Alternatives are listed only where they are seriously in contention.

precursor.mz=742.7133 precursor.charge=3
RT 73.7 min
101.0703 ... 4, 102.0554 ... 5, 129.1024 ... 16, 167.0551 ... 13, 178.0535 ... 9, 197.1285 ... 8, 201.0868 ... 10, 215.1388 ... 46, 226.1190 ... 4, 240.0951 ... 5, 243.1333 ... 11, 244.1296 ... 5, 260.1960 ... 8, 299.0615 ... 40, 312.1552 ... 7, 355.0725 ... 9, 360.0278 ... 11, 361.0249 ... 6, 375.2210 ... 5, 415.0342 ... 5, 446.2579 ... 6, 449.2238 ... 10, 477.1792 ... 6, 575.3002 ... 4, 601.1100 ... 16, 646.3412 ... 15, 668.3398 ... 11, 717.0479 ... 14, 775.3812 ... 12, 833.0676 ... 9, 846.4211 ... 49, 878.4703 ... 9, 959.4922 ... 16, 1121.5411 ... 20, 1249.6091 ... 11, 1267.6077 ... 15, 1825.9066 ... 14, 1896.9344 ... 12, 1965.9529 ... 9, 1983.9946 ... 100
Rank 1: ELSAERPLNEQIAEAEADKI, probability 0.99
Chemical formula: C94H156N26O36
Monoisotopic mass: 2225.1176 Da
Precursor error: +0.2 ppm
Matched intensity: 69%
Bond coverage: 11 of 19
Precursor neutral mass: 2225.118 Da
Residues whose order the peaks leave open: E1-L2, E5-Q11, K19-I20
Peak labels:
101.0703 ... 4 = Imm-Q, 102.0554 ... 5 = a1, 129.1024 ... 16 = ?, 167.0551 ... 13 = ?, 178.0535 ... 9 = ?, 197.1285 ... 8 = ?, 201.0868 ... 10 = internal AE, 215.1388 ... 46 = a2, 226.1190 ... 4 = ?, 240.0951 ... 5 = ?, 243.1333 ... 11 = b2, 244.1296 ... 5 = internal DK, 260.1960 ... 8 = y2, 299.0615 ... 40 = ?, 312.1552 ... 7 = b3-H2O, 355.0725 ... 9 = ?, 360.0278 ... 11 = ?, 361.0249 ... 6 = ?, 375.2210 ... 5 = y3, 415.0342 ... 5 = ?, 446.2579 ... 6 = y4, 449.2238 ... 10 = ?, 477.1792 ... 6 = ?, 575.3002 ... 4 = y5, 601.1100 ... 16 = ?, 646.3412 ... 15 = y6, 668.3398 ... 11 = b6-H2O, 717.0479 ... 14 = ?, 775.3812 ... 12 = y7, 833.0676 ... 9 = ?, 846.4211 ... 49 = y8, 878.4703 ... 9 = b8-H2O, 959.4922 ... 16 = y9, 1121.5411 ... 20 = b10-H2O, 1249.6091 ... 11 = b11-H2O, 1267.6077 ... 15 = b11, 1825.9066 ... 14 = y16, 1896.9344 ... 12 = y17, 1965.9529 ... 9 = y18-H2O, 1983.9946 ... 100 = y18

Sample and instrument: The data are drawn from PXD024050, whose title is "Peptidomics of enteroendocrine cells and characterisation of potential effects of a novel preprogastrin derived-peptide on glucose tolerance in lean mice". Sample origin: Mus musculus. Peptidomics of mouse enteroendocrine cells (FACS-purified NeuroD1/YFP-positive cells), gastrointestinal tissue and primary intestinal culture supernatants to identify novel gut-derived peptides. Designs include regional comparison along the gut, basal versus forskolin/IBMX/glucose-stimulated secretion, and lean versus high fat diet-fed mice. Selected candidate peptides were then tested in vivo for effects on glucose tolerance. The samples were not digested with a protease. Recorded on Q Exactive.